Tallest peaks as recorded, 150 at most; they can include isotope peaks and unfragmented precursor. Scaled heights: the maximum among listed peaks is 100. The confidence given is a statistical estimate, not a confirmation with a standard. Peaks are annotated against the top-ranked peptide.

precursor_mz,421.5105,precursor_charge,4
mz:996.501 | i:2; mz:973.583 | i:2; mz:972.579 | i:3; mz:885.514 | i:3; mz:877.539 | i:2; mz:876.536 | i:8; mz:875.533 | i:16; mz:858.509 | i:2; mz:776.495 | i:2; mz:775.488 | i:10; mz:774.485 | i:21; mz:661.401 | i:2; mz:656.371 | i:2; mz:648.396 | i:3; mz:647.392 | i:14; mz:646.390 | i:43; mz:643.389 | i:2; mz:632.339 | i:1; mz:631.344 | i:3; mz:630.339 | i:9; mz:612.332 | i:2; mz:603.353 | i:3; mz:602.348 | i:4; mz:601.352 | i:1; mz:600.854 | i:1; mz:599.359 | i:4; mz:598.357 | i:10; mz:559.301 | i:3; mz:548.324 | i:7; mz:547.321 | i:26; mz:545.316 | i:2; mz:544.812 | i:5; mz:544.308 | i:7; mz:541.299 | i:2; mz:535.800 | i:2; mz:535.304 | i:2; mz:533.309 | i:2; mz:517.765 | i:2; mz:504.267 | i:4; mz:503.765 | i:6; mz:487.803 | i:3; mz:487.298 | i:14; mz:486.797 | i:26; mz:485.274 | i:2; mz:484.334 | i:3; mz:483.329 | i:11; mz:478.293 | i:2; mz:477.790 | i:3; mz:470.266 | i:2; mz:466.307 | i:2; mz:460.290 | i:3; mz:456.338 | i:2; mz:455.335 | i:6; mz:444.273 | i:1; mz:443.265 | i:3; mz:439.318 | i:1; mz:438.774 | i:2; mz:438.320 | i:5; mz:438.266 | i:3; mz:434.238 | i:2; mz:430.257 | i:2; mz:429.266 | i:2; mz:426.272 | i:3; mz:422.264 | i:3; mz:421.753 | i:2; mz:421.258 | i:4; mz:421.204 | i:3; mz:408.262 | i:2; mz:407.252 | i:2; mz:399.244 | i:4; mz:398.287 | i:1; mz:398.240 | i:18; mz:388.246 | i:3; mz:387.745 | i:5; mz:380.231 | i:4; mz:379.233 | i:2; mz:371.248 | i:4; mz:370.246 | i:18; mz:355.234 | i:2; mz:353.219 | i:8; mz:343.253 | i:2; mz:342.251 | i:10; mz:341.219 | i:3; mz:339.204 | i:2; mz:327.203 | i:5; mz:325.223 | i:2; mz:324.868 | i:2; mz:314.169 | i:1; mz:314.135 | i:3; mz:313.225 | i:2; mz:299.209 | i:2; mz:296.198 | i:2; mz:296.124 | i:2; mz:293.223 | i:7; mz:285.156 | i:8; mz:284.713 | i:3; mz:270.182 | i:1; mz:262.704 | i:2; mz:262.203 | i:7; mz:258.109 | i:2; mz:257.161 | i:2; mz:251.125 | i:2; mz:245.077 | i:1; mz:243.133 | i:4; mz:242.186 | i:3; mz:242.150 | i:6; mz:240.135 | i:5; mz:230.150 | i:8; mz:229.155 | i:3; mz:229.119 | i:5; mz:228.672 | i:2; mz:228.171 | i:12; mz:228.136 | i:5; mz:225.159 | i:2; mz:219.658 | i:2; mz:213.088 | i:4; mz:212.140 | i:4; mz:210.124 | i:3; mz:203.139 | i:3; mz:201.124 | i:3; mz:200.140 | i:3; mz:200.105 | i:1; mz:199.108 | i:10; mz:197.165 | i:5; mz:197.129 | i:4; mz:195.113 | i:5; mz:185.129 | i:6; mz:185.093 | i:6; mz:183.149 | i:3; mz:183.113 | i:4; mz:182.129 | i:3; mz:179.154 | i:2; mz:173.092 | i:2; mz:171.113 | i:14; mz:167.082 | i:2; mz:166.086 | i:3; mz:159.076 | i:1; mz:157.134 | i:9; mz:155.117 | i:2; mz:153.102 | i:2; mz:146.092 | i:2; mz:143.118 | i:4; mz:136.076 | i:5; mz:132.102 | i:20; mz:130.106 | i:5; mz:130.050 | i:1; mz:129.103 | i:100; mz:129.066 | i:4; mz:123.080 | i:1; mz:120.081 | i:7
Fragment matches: 132.10 y1+ +L | 203.14 y2+ +A | 460.29 y4+ +RT | 547.32 y5+ +S | 646.39 y6+ +V | 774.49 y7+ +K | 387.75 y7++ | 875.53 y8+ +T | 438.27 y8++ | 972.58 y9+ +P | 486.80 y9++ | 324.87 y9+++ | 544.31 y10++ +D | 600.85 y11++ +I | 242.19 b2+ +IK | 313.23 b3+ +A | 370.25 b4+ +G | 483.33 b5+ +I | 185.13 y2-H2O+ | 443.27 y4-NH3+ | 379.23 y7-NH3++ | 858.51 y8-NH3+ | 429.27 y8-H2O++ | 477.79 y9-H2O++ | 535.30 y10-H2O++ | 225.16 b2-NH3+ | 296.20 b3-NH3+ | 353.22 b4-NH3+ | 466.31 b5-NH3+ | 342.25 a4+ | 455.34 a5+ | 242.15 internal AGI | 257.16 internal KAG | 296.12 internal DPT-H2O | 314.14 internal DPT | 327.20 internal PTK | 355.23 internal AGII | 426.27 internal PTKV | 343.25 a4+ iso1 | 371.25 b4+ iso1 | 388.25 y7++ iso1 | 444.27 y4-NH3+ iso1 | 456.34 a5+ iso1 | 478.29 y9-H2O++ iso1 | 484.33 b5+ iso1 | 487.30 y9++ iso1 | 487.80 y9++ iso2 | 544.81 y10++ iso1 | 545.32 y10++ iso2 | 548.32 y5+ iso1 | 601.35 y11++ iso1 | 647.39 y6+ iso1 | 648.40 y6+ iso2 | 775.49 y7+ iso1 | 776.50 y7+ iso2 | 876.54 y8+ iso1 | 877.54 y8+ iso2 | 973.58 y9+ iso1
Putative peptide: IKAGIIDPTKVSRTAL
Chance of being right: 0.98
Molecular formula: C75H135N21O22; Calculated monoisotopic mass: 1682.0091 Da; Mass error: +2.3 ppm; Bond coverage: 13 of 15; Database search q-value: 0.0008; From protein: Chaperonin GroEL (groEL, A0A0K2G9S5); Protein positions: 488-503; Organism: Nitrospira moscoviensis; Measured neutral mass: 1682.013 Da; Order not fixed by the main ion series: I1-K2, R13-T14

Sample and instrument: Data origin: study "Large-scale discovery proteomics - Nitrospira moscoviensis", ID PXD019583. The sample comes from Nitrospira moscoviensis. Sample conditions: strain: M-1; genome: NZ_CP011801.1; material: cells; medium: NOB mineral salts medium with nitrite; setting: membrane bioreactor, steady state; extract: membrane protein fraction (DDM solubilised). Proteolytic enzyme: chymotrypsin. Data were collected on Q Exactive.